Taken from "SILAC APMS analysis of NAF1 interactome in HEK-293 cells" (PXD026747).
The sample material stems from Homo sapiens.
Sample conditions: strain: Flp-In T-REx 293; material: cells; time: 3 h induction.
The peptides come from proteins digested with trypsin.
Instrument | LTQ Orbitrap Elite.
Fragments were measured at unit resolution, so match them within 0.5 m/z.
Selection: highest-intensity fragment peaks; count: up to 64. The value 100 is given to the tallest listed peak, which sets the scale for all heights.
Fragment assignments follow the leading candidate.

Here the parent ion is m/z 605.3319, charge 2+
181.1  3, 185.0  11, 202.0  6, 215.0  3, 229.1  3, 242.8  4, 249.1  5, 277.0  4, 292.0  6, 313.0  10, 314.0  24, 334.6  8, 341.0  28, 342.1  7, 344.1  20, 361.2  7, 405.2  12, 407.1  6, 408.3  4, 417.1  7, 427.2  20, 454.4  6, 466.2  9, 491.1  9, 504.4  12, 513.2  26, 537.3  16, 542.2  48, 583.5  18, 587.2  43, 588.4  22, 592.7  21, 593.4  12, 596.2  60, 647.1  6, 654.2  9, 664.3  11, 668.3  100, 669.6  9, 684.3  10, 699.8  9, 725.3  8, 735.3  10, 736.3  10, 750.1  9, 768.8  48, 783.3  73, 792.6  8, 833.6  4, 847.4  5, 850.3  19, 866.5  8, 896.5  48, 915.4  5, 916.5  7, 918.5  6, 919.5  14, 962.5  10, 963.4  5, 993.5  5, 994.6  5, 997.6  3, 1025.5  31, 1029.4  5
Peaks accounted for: 181.1 = y1 +R[+6.0201]; 344.1 = y2 +Y; 668.3 = y5 +PNL; 334.6 = y5 2+; 783.3 = y6 +D; 896.5 = y7 +L; 1025.5 = y8 +E; 513.2 = y8 2+; 185.0 = b2 +AL; 314.0 = b3 +E; 427.2 = b4 +L; 542.2 = b5 +D; 866.5 = b8 +PNL; 1029.4 = b9 +Y; 735.3 = b7-H2O; 725.3 = a7; 596.2 = p-H2O 2+
Candidates:
1. ALELDPNLYR[+6.0201], very strong
Mods: a heavy SILAC label on R10; Calculated monoisotopic mass: 1208.6497 Da; Mass error: -0.3 ppm; Share of listed intensity explained: 50%; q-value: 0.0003